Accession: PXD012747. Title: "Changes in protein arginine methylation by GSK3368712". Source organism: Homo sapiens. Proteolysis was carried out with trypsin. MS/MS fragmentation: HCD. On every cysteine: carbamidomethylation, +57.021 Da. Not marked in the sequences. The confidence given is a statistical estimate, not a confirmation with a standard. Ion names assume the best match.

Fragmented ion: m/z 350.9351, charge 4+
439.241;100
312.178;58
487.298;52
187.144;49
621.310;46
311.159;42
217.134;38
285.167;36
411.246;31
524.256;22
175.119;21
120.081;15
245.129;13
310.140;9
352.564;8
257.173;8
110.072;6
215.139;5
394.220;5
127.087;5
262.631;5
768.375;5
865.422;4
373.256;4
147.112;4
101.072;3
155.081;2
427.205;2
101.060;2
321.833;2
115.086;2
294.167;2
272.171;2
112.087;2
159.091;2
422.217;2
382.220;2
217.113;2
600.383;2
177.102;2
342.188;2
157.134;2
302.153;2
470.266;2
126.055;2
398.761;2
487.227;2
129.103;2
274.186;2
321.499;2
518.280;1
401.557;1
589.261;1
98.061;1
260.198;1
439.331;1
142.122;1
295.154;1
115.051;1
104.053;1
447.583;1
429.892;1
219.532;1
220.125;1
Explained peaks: 110.072 immonium H, 112.087 immonium R-17, 115.051 internal GG, 120.081 immonium F, 127.087 internal GP-28, 155.081 internal GP, 175.119 y1, 217.134 internal PF-28, 220.125 b5^2, 245.129 internal PF, 257.173 a3, 262.631 y4^2, 285.167 b3, 294.167 y2-18, 295.154 y2-17, 302.153 y5-18^2, 310.140 internal PPD, 311.159 y5^2, 312.178 y2, 321.499 y8^3, 382.220 b4, 411.246 a5, 422.217 b5-17, 427.205 y3, 439.241 b5, 518.280 b6-18, 524.256 y4, 621.310 y5, 768.375 y6
Proposed sequence: R(me)GGPGPPFPPDHR 0.99
Mass error: +0.3 ppm
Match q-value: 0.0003
Species: Homo sapiens
Measured neutral mass: 1399.711 Da